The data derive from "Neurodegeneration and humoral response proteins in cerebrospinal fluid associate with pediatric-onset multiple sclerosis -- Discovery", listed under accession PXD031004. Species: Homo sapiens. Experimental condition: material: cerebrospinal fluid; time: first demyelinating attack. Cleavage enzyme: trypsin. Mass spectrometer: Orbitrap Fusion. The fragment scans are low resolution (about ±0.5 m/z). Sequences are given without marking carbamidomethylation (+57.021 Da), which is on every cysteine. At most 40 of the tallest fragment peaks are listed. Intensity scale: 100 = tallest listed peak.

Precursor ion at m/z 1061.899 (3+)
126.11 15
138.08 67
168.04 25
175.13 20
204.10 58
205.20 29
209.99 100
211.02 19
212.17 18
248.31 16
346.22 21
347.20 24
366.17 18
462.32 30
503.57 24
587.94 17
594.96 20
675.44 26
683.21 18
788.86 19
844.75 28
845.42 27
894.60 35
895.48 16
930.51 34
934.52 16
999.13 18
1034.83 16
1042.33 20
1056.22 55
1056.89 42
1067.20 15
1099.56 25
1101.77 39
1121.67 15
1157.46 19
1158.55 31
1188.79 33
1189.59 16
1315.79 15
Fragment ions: 175.13 = y1 +R, 462.32 = y4 +SLS, 1101.77 = y9, 1188.79 = y10 +S, 594.96 = y10^2, 248.31 = b2 +SC, 683.21 = b6, 788.86 = b14^2, 845.42 = b15^2 +L, 894.60 = b16^2 +V, 1042.33 = b19^2 +AHS, 1056.22 = p-18^3
Peptide call: SCGLHQLLRGPEVQLVAHSPWLKDSLSR
Chance of being right: 0.90
Next best: none
Elemental formula: C140H227N43O40S | Theoretical neutral mass: 3182.6771 Da | Backbone bonds with an ion: 9 of 27